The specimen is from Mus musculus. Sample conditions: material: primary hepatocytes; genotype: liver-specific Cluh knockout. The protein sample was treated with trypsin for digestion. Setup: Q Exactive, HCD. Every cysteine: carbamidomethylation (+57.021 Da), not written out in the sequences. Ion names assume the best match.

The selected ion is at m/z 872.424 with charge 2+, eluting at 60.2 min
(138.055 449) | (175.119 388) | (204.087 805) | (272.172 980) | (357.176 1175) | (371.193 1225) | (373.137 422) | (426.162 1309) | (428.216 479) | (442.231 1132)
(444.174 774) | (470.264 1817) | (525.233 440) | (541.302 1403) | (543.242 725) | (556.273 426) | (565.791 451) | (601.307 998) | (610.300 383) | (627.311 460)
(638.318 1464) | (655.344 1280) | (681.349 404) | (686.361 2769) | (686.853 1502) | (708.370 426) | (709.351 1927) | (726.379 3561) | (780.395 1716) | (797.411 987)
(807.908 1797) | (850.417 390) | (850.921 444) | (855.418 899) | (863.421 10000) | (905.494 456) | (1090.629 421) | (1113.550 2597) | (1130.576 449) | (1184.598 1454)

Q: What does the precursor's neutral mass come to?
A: It comes to 1742.833 Da, via (m/z − 1.00728) × 2.

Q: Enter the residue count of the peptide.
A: 15 residues long.

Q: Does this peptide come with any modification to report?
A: Negative.

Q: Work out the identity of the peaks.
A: 175.119 y(1), 272.172 y(2), 1130.576 y(9), 565.791 y(9)^2, 601.307 y(10)^2, 686.361 y(12)^2, 807.908 y(14)^2, 373.137 b(3), 444.174 b(4), 543.242 b(5), 1113.550 y(9)-NH3, 426.162 b(4)-H2O, 525.233 b(5)-H2O, 863.421 precursor-H2O^2, 371.193 int(EAVA)

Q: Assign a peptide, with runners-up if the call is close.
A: ENEAVAPEFTNRNPR
Estimated confidence: 0.99

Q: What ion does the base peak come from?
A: The signal at m/z 863.421 corresponds to precursor-H2O^2, namely the whole peptide after loss of water.

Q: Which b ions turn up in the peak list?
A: b3, b4 and b5.

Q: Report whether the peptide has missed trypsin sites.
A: Cleavage was missed after R12, for a total of 1.

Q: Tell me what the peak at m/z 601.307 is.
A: You are looking at y(10)^2 at m/z 601.307, which corresponds to the last 10 residues (APEFTNRNPR), charge 2+.